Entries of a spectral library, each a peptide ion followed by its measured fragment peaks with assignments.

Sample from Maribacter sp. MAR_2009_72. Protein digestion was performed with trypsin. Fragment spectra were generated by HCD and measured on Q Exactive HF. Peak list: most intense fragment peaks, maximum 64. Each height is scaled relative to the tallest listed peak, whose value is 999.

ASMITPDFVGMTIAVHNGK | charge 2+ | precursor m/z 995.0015
147.113: 45 y1
165.077: 43
173.129: 45
213.088: 85 internal PD
215.139: 146 internal IT
217.137: 77
242.113: 45
260.125: 43
272.107: 424 b3-18
290.117: 280 b3
304.103: 41
318.178: 80 y3
328.168: 39 internal MIT-18
346.181: 89 internal MIT
355.144: 45
360.154: 141 internal PDF
373.154: 123
375.207: 105 a4
391.164: 56
403.201: 137 b4
415.203: 41
431.228: 46
455.235: 296 y4
459.223: 110 internal PDFV
461.205: 40 internal TPDF
476.252: 41 a5
486.240: 108 b5-18
504.249: 178 b5
554.306: 118 y5
625.339: 179 y6
647.287: 42 internal PDFVGM
730.326: 53
738.415: 80
743.380: 195 y14^2+
793.908: 86 y15^2+
839.476: 145 y8
892.404: 48
914.451: 48
932.453: 45
970.510: 63 y9
986.479: 51 p-17^2+
991.474: 39
992.472: 43
1009.526: 41 y10-18
1010.508: 48 y10-17
1027.536: 526 y10
1031.514: 42
1126.606: 158 y11
1168.567: 101
1169.589: 73
1171.643: 66
1172.631: 50
1233.595: 39
1273.679: 164 y12
1282.618: 59
1283.648: 41
1326.682: 39
1388.700: 75 y13
1441.698: 55
1467.751: 84 y14-18
1468.734: 130 y14-17
1485.754: 999 y14
1569.772: 39 y15-17
1586.806: 224 y15
Conf.: confident, 99%

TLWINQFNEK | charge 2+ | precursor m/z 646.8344
101.071: 110 immonium Q
104.053: 70
110.071: 156
115.087: 107
116.071: 68
120.081: 599 immonium F
129.102: 235 y1-18
132.081: 82
136.076: 244
143.082: 206
143.118: 105
147.112: 141 y1
158.093: 66
159.092: 898 immonium W
170.060: 89
175.087: 405
175.119: 240
183.150: 367
187.088: 170
187.144: 999 a2
199.180: 162
211.144: 146
215.139: 232 b2
227.176: 71
233.166: 96
243.109: 65
244.166: 80
255.150: 72
258.108: 70
262.120: 71
272.176: 334
283.143: 77
300.170: 91
306.160: 261
329.146: 67
334.155: 137
348.166: 147
385.258: 111
390.200: 137 y3
401.217: 153 b3
479.745: 101
505.240: 75
531.259: 83 y8-17^2+
537.266: 144 y4
538.298: 150
539.290: 73
560.266: 83
634.279: 110
651.380: 70
708.403: 554
748.347: 403
762.345: 70 y6-17
765.322: 80
779.367: 565 y6
821.489: 357
831.469: 147
861.434: 72
892.449: 333 y7
912.394: 70
958.484: 395
964.549: 113
1061.519: 70
1078.535: 338 y8
1079.554: 175
Conf.: confident, 99%

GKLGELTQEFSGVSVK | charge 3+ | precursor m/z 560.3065
120.081: 999 immonium F
129.102: 795 y1-18
130.087: 157 y1-17
136.076: 104
147.113: 330 y1
159.077: 158 internal GE-28
175.119: 91
186.123: 353 b2
187.072: 110 internal GE
212.103: 92 internal TQ-18
230.113: 145 internal TQ
241.082: 84
246.182: 107 y2
249.123: 84
258.109: 116 internal QE
264.174: 176
281.197: 123 b3-18
288.118: 107
299.208: 91 b3
300.155: 276 internal LGE
313.151: 108
325.187: 92
333.213: 451 y3
337.186: 93
347.229: 110
355.197: 85
359.156: 86 internal TQE
360.163: 107
383.193: 117
413.238: 97 internal LGEL
419.237: 94
458.595: 80
481.751: 131 y9-18^2+
485.272: 206 b5
489.304: 474 y5
501.277: 86
506.801: 158
526.293: 144
548.289: 114
554.303: 96 p-18^3+
568.309: 99
570.360: 83 a6
574.832: 210
575.332: 385
576.335: 962 y6
598.357: 269 b6
631.874: 273
681.391: 170 b7-18
687.391: 123
695.902: 192
699.405: 159 b7
719.415: 208
723.403: 928 y7
760.424: 125
764.356: 211
788.932: 124
827.458: 105 b8
834.434: 128 y8-18
852.443: 616 y8
938.486: 81 b9-18
945.471: 106
956.507: 195 b9
963.478: 199 y9-17
980.497: 116 y9
Conf.: confident, 99%

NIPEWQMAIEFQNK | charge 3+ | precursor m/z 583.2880
129.102: 334 y1-18
130.067: 57
130.086: 132 y1-17
136.076: 265
141.102: 135
143.118: 97
147.113: 173 y1
155.118: 164
157.134: 65
159.092: 168 immonium W
161.092: 208
171.077: 122
173.128: 71
175.119: 83
183.113: 173
185.165: 134
189.087: 132
199.108: 123
199.181: 90
200.139: 999 a2
201.126: 79
219.080: 69
226.119: 79
227.102: 258
228.098: 125
228.134: 208 b2
243.135: 69
244.130: 61 y2-17
246.110: 79
261.156: 183 y2
276.135: 69
301.169: 75
310.177: 60
371.202: 63 y3-18
372.191: 88 y3-17
381.214: 92
413.181: 138 internal PEW
430.208: 64
450.553: 67
494.295: 81
536.284: 224 y4
541.239: 233 internal PEWQ
552.288: 60
601.335: 121
647.312: 70 y5-18
660.410: 90
665.324: 235 y5
672.277: 80
675.328: 95
688.361: 211
692.434: 94
743.316: 88 internal PEWQMA
768.368: 57 b6
773.488: 57
778.412: 205 y6
801.444: 73
807.461: 297
834.347: 74
849.450: 190 y7
947.434: 63
954.469: 102
977.567: 242
980.483: 148 y8
1294.627: 60 y10
Conf.: confident, 99%

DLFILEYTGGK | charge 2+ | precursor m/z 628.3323
87.056: 27
87.100: 27
97.828: 20
101.071: 34
102.056: 24 immonium E
104.053: 34
110.072: 49
120.081: 923 immonium F
129.102: 118 y1-18
130.086: 33 y1-17
136.076: 137 immonium Y
141.102: 104
143.118: 38
147.113: 59 y1
159.092: 22
173.128: 73
175.120: 27
183.113: 43
185.165: 33
186.124: 25 y2-18
187.088: 24
199.181: 40 internal IL-28
201.101: 31
201.123: 999 a2
204.135: 47 y2
207.113: 26
215.139: 33 internal LE-28
217.136: 29
227.176: 25 internal IL
229.091: 24
229.118: 720 b2
233.165: 357
243.133: 61 internal LE
261.158: 337 y3
265.119: 27 internal YT
272.175: 38
300.171: 62
303.177: 20
304.092: 25
306.161: 24
330.182: 20
331.164: 140
342.203: 37
356.220: 30 internal ILE
362.204: 252 y4
376.187: 495 b3
489.280: 66
507.252: 40 y5-18
525.266: 261 y5
636.298: 79 y6-18
644.306: 22
654.308: 340 y6
676.341: 20
731.361: 20
749.385: 49 y7-18
767.393: 935 y7
779.398: 27
796.462: 25
807.440: 49
808.444: 52
880.477: 411 y8
954.510: 28
955.506: 34
1027.547: 239 y9
Conf.: confident, 99%